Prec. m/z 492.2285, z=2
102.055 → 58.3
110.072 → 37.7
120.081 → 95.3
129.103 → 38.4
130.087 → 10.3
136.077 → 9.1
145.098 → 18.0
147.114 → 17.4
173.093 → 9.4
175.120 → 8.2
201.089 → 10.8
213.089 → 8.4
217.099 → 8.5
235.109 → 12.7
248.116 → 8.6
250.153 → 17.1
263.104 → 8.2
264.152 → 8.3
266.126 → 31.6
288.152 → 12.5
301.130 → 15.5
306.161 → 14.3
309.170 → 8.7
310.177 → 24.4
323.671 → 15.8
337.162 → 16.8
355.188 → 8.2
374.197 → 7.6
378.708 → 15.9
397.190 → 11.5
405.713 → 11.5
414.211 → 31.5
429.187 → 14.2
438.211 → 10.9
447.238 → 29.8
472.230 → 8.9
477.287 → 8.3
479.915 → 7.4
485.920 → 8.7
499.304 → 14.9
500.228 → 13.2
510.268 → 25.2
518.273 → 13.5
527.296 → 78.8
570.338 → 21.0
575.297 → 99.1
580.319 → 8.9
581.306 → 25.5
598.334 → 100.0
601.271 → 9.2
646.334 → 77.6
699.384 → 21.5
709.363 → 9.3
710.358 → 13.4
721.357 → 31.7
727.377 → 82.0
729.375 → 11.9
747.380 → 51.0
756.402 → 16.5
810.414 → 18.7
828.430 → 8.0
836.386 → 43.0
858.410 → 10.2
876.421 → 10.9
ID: FDDEAKMK (confidence 90%)
Modifications: none
Chemical formula: C42H66N10O15S
Theoretical neutral mass: 982.4430 Da
Bond coverage: 4 of 7
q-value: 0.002
Precursor neutral mass: 982.442 Da
Order taken from the database: D3-E4, A5-M7
Explained peaks:
immonium E: 102.055
immonium F: 120.081
y1-H2O: 129.103
y1-NH3: 130.087
y1: 147.114
a2: 235.109
b2: 263.104
y4: 477.287
y6: 721.357
y7: 836.386
Apparently also in the isolation window: QRELAETAGAHYK (3+), giving y2 310.177, b3 414.211, y3 447.238, y4 518.273, b4 527.296, y5 575.297, b5 598.334, y6 646.334, b6 727.377, y7 747.380, b7 828.430, y8 876.421

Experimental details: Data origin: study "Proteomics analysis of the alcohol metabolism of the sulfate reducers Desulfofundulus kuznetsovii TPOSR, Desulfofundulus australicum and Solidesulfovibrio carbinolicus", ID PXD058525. Experimental condition: material: cells; genotype: wild type; treatment: electron donor: ethanol; dose: 20 mM; medium: sulfate basal medium with cobalt and vitamin B12; time: mid-exponential phase. Proteins were proteolysed with trypsin. Spectra from Orbitrap Exploris 480, fragmentation method HCD.